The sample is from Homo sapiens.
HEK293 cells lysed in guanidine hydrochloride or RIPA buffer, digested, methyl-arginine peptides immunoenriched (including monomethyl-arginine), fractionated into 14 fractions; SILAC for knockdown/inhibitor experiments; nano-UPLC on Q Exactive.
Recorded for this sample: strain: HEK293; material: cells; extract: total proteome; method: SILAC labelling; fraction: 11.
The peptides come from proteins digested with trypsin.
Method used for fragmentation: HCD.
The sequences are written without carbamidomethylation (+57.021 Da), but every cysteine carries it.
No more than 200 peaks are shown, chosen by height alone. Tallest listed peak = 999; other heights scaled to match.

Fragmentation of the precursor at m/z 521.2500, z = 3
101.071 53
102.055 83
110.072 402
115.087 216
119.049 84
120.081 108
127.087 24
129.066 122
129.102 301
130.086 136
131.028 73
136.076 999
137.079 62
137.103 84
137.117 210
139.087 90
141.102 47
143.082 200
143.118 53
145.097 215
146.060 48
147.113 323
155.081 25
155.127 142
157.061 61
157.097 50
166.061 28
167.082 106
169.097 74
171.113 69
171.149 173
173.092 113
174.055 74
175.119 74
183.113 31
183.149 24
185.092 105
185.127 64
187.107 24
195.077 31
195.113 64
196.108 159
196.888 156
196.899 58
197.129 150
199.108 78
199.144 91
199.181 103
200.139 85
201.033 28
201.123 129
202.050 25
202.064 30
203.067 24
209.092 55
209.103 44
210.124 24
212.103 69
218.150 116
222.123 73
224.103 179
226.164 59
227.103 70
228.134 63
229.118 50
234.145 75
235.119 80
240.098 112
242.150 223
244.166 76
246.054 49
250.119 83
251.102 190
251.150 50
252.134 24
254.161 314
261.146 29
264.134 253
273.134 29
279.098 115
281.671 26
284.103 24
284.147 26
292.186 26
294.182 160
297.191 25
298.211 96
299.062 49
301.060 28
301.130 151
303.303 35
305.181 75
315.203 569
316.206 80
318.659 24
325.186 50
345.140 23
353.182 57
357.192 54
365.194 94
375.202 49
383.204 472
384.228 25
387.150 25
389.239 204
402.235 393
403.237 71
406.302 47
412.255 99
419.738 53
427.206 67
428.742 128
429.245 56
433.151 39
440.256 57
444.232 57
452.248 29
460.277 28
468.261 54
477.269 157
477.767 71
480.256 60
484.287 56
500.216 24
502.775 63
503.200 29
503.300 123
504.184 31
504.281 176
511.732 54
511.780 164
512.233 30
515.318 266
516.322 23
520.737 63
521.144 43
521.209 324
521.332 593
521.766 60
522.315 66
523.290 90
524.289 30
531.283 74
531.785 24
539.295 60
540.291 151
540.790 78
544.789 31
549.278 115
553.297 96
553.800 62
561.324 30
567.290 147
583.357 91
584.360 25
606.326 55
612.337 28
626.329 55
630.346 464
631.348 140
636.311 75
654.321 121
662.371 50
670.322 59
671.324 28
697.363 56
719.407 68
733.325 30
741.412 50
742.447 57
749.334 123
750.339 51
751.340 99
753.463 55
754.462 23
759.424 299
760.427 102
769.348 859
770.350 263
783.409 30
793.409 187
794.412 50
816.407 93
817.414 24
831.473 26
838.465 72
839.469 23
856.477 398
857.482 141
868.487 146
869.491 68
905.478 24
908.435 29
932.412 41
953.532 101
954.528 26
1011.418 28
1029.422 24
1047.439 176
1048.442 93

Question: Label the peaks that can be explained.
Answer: 147.113 y1, 218.150 y2, 315.203 y3, 402.235 y4, 515.318 y5, 630.346 y6, 793.409 y7, 908.435 y8, 254.161 b2, 383.204 b3, 480.256 b4, 567.290 b5, 284.147 b5++, 654.321 b6, 769.348 b7, 932.412 b8, 1047.439 b9, 129.102 y1-H2O, 130.086 y1-NH3, 200.139 y2-H2O, 201.123 y2-NH3, 297.191 y3-H2O, 384.228 y4-H2O, 612.337 y6-H2O, 365.194 b3-H2O, 549.278 b5-H2O, 636.311 b6-H2O, 318.659 b6-H2O++, 751.340 b7-H2O, 1029.422 b9-H2O, 226.164 a2, 539.295 a5, 626.329 a6, 387.150 internal PSSD, 102.055 Imm-E, 136.076 Imm-Y, 137.079 Imm-Y iso1, 316.206 y3 iso1, 403.237 y4 iso1, 516.322 y5 iso1, 631.348 y6 iso1, 770.350 b7 iso1, 794.412 y7 iso1, 1048.442 b9 iso1

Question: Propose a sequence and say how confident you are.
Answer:
  RPEPSSDYDLSPAK (confidence 0.90)

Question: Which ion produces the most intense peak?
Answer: m/z 136.076 is labelled Imm-Y, which refers to the immonium ion of tyrosine.

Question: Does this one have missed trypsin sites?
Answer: No missed cleavages.

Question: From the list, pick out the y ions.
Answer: y1, y2, y3, y4, y5, y6, y7 and y8.

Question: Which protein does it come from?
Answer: BCL-6 corepressor (BCOR, Q6W2J9), residues 1400 to 1413.